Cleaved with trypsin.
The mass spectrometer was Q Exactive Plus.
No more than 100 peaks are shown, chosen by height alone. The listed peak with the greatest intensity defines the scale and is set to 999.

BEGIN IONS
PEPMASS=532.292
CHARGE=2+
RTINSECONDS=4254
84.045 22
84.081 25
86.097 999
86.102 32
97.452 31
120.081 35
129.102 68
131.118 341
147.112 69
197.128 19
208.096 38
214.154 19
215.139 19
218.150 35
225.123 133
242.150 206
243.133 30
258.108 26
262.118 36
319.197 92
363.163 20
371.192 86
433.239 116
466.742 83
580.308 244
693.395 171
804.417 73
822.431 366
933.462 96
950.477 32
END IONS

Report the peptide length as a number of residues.
9 residues.

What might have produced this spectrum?
* LQEIFNTAK | 0.99

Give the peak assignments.
147.112 [y1+], 218.150 [y2+], 319.197 [y3+], 433.239 [y4+], 580.308 [y5+], 693.395 [y6+], 822.431 [y7+], 242.150 [b2+], 371.192 [b3+], 129.102 [y1-H2O+], 804.417 [y7-H2O+], 933.462 [y8-NH3+], 466.742 [y8-H2O++], 225.123 [b2-NH3+], 214.154 [a2+], 215.139 [int. EI-CO], 243.133 [int. EI], 258.108 [int. QE], 262.118 [int. FN], 363.163 [int. FNT], 84.045 [imm. E-H2O], 84.081 [imm. K-NH3], 86.097 [imm. L/I], 120.081 [imm. F]